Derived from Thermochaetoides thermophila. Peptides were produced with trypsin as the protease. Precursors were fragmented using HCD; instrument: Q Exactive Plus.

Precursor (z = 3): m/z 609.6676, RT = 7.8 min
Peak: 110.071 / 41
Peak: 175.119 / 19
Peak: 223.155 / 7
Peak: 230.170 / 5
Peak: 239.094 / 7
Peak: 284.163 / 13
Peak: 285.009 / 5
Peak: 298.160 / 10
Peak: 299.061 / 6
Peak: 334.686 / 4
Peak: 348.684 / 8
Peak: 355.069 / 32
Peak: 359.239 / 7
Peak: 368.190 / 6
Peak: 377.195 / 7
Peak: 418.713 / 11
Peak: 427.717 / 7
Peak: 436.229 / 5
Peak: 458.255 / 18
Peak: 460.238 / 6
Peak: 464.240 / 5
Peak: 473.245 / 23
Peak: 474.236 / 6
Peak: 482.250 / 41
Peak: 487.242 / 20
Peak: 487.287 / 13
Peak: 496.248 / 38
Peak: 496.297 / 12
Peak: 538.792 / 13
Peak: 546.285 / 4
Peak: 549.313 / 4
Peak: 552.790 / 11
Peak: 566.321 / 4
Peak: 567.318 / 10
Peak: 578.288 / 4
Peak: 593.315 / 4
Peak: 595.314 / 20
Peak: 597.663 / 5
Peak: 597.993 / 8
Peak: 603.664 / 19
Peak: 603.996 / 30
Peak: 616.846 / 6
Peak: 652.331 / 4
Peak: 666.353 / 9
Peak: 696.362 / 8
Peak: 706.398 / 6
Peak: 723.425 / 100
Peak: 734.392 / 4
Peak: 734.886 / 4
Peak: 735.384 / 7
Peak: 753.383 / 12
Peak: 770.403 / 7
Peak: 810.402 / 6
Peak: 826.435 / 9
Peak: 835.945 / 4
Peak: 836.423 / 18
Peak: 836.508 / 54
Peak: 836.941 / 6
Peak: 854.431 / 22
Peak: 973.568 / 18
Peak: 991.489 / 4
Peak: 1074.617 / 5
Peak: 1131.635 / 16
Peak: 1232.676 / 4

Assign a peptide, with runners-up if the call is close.
[+229.1629]-NNHTGTHILNHALR (99%)

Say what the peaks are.
110.071,imm(H)
175.119,y1
230.170,cleaved tag
298.160,b3^2+
348.684,b4^2+
359.239,y3
368.190,b5-H2O^2+
377.195,b5^2+
418.713,b6-H2O^2+
427.717,b6^2+
436.229,int. LNHA
458.255,b2
487.242,b7-H2O^2+
487.287,y8^2+
496.248,b7^2+
496.297,y4
552.790,b8^2+
566.321,y10^2+
567.318,a3
578.288,b3-NH3
593.315,y5-NH3
595.314,b3
603.664,precursor-H2O^3+
603.996,precursor-NH3^3+
616.846,y11^2+
666.353,b10^2+
696.362,b4
706.398,y6-NH3
723.425,y6
734.886,b11^2+
735.384,b11^2+ isotope
753.383,b5
770.403,b12^2+
826.435,a6
836.423,b6-H2O
836.508,y7
854.431,b6
973.568,y8
991.489,b7
1074.617,y9
1131.635,y10
1232.676,y11

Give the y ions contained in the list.
y1, y3, y4, y6, y7, y8, y9, y10 and y11.